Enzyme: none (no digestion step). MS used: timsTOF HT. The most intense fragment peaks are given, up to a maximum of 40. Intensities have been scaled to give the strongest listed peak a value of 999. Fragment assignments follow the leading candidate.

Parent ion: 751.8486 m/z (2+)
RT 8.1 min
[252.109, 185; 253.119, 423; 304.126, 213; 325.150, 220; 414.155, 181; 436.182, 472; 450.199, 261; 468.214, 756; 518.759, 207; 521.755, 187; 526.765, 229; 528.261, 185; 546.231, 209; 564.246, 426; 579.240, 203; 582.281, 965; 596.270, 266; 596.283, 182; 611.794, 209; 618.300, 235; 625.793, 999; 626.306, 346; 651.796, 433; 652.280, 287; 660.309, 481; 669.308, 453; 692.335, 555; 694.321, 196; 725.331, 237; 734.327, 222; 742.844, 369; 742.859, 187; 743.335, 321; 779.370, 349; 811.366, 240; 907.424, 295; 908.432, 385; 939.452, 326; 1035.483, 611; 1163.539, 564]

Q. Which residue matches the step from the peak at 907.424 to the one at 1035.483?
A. That is a gap of 128.059, so it matches glutamine (Q) (residue mass 128.059).

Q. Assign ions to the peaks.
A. 253.12 [y2] | 436.18 [b4] | 450.20 [y4-H2O] | 468.21 [y4] | 546.23 [b5-H2O] | 564.25 [b5] | 579.24 [y5-NH3] | 582.28 [b10 2+] | 596.27 [y5] | 625.79 [b11 2+] | 660.31 [b12-H2O 2+] | 669.31 [b12 2+] | 692.34 [b6] | 742.84 [parent-H2O 2+] | 743.34 [parent-NH3 2+] | 779.37 [b7] | 811.37 [y7] | 907.42 [b8] | 939.45 [y8] | 1035.48 [b9] | 1163.54 [b10]

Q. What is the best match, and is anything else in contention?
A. SYGQQKSQQQSSF, probability 99%

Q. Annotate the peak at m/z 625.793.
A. The ion observed at m/z 625.793 is b11 2+. It represents the first 11 residues (SYGQQKSQQQS), charge 2+.

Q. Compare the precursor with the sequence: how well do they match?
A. The error is +1.9 ppm relative to the theoretical m/z of 751.8471.